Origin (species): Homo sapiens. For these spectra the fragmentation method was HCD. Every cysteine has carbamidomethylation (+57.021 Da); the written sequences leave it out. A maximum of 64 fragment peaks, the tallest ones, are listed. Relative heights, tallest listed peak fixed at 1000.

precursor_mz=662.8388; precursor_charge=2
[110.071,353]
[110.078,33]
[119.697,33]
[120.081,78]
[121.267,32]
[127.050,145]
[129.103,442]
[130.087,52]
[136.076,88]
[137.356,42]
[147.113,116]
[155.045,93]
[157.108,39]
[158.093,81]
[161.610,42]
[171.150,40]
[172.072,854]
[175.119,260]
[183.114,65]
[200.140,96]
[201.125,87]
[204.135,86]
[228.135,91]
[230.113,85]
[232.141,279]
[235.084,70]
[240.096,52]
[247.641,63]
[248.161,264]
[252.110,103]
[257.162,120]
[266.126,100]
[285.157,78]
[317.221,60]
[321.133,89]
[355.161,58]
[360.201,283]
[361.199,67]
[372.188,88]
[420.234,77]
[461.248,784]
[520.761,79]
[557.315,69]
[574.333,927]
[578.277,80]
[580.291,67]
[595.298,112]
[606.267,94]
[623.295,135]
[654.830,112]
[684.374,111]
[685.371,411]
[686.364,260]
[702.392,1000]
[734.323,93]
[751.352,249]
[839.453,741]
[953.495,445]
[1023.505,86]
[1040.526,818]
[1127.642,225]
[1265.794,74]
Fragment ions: [(175.119, "y1 +R"), (232.141, "y2 +G"), (360.201, "y3 +Q"), (461.248, "y4 +T"), (574.333, "y5 +L"), (702.392, "y6 +Q"), (839.453, "y7 +H"), (420.234, "y7²⁺"), (953.495, "y8 +N"), (1040.526, "y9 +S"), (172.072, "b2 +GN"), (285.157, "b3 +I"), (372.188, "b4 +S"), (623.295, "b6 +NH"), (751.352, "b7 +Q"), (157.108, "y1-H2O"), (158.093, "y1-NH3"), (685.371, "y6-NH3"), (1023.505, "y9-NH3"), (155.045, "b2-NH3"), (355.161, "b4-NH3"), (606.267, "b6-NH3"), (734.323, "b7-NH3"), (257.162, "a3"), (595.298, "a6"), (183.114, "int(IS-H2O)"), (200.140, "int(NI-CO)"), (201.125, "int(IS)"), (228.135, "int(NI)"), (230.113, "int(TQ)"), (252.110, "int(NH)"), (266.126, "int(HQ)"), (110.071, "imm. H")]
Proposed peptide: GNISNHQLTQGR, confident
Chemical formula: C53H89N21O19; Bond coverage: 10 of 11; Protein: Calpain-6 (CAPN6, Q9Y6Q1); Measured neutral mass: 1323.663 Da